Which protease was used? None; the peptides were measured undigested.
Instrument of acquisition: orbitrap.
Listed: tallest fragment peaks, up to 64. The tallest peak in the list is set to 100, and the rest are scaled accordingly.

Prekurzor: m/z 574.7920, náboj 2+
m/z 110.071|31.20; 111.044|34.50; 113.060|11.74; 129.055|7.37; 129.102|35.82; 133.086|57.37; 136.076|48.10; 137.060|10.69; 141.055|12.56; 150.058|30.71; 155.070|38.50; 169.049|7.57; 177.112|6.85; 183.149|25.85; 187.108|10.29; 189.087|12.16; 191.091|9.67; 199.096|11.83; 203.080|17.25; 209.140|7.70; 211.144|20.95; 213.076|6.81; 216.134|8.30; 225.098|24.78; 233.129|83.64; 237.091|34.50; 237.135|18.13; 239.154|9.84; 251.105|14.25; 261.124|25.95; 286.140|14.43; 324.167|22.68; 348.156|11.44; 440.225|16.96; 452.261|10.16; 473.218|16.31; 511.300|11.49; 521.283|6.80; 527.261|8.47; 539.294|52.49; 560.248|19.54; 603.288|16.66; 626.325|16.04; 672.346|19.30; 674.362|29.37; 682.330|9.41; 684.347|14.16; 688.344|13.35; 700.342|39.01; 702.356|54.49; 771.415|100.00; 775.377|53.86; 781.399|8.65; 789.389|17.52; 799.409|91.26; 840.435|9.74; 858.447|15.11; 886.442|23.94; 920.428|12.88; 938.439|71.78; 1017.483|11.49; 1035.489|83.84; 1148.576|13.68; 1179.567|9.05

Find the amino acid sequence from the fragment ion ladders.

Precursor m/z 574.7920 at 2+ works out to 1147.569 Da neutral mass.

From a start of water plus a proton (19.018), the y ions read from the C-terminal end:
y1 150.058: +131.040 = M
y2 237.091: +87.033 = S
y4 473.218: +236.127 = possibly H + V (order not shown)
y5 560.248: +87.030 = S
y6 688.344: +128.096 = K
y7 775.377: +87.033 = S
y8 938.439: +163.062 = Y
y9 1035.489: +97.050 = P
Last y -> MH+ (whole peptide): 113.09 = L/I

The steps fix LPYSKS{236.127}SM, where a mass stands for residues that they leave open. Leu and Ile weigh the same, so both are written L.

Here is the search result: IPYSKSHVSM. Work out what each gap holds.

Gap 236.127 -> HV (236.127)
Total: 1147.570 Da calculated, 1147.569 Da from the precursor.

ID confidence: very strong
Explained peaks: 150.06 [y1+]; 237.09 [y2+]; 473.22 [y4+]; 560.25 [y5+]; 688.34 [y6+]; 775.38 [y7+]; 938.44 [y8+]; 1035.49 [y9+]; 211.14 [b2+]; 920.43 [y8-H2O+]; 1017.48 [y9-H2O+]; 183.15 [a2+]; 1148.58 [precursor+]; 324.17 [internal-SHV]; 348.16 [internal-PYS]; 440.23 [internal-SKSH]; 452.26 [internal-KSHV]; 700.34 [internal-PYSKSH]; 110.07 [imm(H)]; 136.08 [imm(Y)]